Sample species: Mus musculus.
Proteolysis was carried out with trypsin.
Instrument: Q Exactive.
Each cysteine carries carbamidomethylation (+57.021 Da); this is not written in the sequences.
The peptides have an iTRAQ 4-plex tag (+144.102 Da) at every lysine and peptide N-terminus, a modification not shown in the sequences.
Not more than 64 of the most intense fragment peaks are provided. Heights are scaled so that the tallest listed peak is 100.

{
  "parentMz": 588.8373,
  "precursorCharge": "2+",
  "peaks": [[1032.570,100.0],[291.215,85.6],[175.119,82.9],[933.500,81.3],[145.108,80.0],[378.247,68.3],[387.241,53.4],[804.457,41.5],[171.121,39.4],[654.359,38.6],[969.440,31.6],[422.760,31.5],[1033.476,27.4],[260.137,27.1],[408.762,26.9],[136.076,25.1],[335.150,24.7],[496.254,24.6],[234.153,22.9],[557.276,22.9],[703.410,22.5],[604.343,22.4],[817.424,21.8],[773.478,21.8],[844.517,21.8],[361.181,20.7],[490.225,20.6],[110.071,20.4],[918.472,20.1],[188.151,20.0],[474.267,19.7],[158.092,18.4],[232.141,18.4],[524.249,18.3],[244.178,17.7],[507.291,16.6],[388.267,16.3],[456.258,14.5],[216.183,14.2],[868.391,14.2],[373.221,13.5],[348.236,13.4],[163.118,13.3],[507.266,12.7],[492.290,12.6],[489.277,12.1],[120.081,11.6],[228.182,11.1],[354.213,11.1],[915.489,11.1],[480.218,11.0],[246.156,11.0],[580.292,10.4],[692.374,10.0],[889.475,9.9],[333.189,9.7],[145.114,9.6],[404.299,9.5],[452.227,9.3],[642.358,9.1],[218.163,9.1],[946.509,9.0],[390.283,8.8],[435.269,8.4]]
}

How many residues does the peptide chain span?
Peptide length = 9 residues.

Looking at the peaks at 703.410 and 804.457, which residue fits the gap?
They sit 101.047 apart, and that matches threonine (T) (residue mass 101.048).

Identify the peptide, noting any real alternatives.
VETVSQTLR
Match probability: 99%

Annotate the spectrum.
m/z 145.108: tag ion
m/z 158.092: y1-NH3
m/z 175.119: y1
m/z 216.183: a1
m/z 244.178: b1
m/z 373.221: b2
m/z 456.258: b3-H2O
m/z 474.267: b3
m/z 604.343: y5
m/z 642.358: b5-H2O
m/z 703.410: y6
m/z 804.457: y7
m/z 889.475: b7
m/z 915.489: y8-H2O
m/z 933.500: y8

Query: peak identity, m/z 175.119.
That's y1 at m/z 175.119, in other words the last residue (R), charge 1+.

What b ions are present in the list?
b1, b2, b3 and b7.

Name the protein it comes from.
Rho GTPase-activating protein 18 (Arhgap18, Q8K0Q5), residues 150 to 158.